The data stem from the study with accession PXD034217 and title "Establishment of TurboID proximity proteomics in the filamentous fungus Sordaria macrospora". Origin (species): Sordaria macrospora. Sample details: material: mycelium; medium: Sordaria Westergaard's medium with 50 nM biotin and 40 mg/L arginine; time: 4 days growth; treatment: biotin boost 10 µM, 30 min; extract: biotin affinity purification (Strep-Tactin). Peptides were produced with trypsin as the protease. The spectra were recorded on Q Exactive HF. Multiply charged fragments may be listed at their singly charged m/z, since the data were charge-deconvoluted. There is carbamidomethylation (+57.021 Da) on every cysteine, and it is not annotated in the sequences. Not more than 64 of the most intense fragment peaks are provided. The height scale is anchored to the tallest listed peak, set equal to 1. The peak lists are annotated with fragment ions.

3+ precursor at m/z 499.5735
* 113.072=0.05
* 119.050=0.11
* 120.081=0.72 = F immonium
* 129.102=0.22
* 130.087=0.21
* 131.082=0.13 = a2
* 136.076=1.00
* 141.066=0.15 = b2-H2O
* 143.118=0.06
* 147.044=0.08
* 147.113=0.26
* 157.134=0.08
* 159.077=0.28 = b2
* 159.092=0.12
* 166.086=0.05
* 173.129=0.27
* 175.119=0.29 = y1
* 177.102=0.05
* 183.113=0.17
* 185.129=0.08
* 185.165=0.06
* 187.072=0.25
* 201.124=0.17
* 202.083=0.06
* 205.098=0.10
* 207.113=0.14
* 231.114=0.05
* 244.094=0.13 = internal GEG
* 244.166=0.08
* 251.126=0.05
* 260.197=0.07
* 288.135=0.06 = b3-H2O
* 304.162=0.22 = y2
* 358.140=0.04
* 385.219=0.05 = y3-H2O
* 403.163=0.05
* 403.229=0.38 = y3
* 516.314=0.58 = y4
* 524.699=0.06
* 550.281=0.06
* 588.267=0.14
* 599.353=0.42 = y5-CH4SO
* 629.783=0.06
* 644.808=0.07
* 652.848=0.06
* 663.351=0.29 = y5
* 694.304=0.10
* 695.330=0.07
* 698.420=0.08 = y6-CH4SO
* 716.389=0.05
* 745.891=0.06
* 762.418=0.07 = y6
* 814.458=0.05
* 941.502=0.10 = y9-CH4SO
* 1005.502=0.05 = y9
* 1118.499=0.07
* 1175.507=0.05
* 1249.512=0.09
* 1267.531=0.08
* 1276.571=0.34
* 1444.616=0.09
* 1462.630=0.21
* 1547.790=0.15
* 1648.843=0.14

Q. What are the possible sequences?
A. ASFGEGGEVM[Oxidation]LVER
ID confidence: near certain
Next best: none

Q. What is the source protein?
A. Uncharacterized protein (SMACR_01282, A0A8S8ZXI4), residues 238 to 251.